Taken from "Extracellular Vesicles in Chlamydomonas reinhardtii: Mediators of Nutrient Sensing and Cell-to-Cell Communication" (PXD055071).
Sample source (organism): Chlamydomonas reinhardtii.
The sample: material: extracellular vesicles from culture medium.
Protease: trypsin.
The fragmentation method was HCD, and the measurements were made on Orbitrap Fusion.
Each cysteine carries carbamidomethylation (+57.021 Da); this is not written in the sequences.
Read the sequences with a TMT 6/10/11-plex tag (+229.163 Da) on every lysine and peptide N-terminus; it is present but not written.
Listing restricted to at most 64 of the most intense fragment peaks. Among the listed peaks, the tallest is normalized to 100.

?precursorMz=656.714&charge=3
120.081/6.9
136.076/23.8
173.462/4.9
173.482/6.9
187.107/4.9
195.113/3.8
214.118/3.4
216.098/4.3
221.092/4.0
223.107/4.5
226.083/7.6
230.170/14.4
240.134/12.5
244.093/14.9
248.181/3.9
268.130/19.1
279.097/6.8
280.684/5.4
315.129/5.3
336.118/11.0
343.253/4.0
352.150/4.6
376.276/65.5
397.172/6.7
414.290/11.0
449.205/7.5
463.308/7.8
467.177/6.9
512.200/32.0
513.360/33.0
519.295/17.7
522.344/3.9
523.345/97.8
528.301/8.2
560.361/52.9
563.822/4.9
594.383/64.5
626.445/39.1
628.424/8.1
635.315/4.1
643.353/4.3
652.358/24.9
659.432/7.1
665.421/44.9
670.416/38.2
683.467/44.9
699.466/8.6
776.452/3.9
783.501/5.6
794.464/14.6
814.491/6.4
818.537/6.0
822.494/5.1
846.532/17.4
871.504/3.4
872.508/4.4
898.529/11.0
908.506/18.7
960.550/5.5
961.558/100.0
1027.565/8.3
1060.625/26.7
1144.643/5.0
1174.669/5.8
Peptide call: LAVLGYDVNEAAFK
Estimated probability: 0.99
Bonds covered: 13 of 13 | Species: Chlamydomonas reinhardtii | Observed mass: 1967.120 Da | Residues whose order the peaks leave open: none
Peak identities:
b7: 961.558
y2: 523.345
y1: 376.276
y3: 594.383
b5: 683.467
y4: 665.421
b4: 626.445
b3: 513.360
b8: 1060.625
immonium Y: 136.076
y6: 908.506
b6: 846.532
internal NE: 244.093
y5: 794.464
intact tag: 230.170
internal GYD: 336.118
b2: 414.290
internal NE-H2O: 226.083
internal LGYD: 449.205
immonium F: 120.081
internal YD: 279.097
a6: 818.537
b9: 1174.669
internal NEA: 315.129
internal NE-CO: 216.098
b1: 343.253
internal GY: 221.092
y5-H2O: 776.452
internal VN: 214.118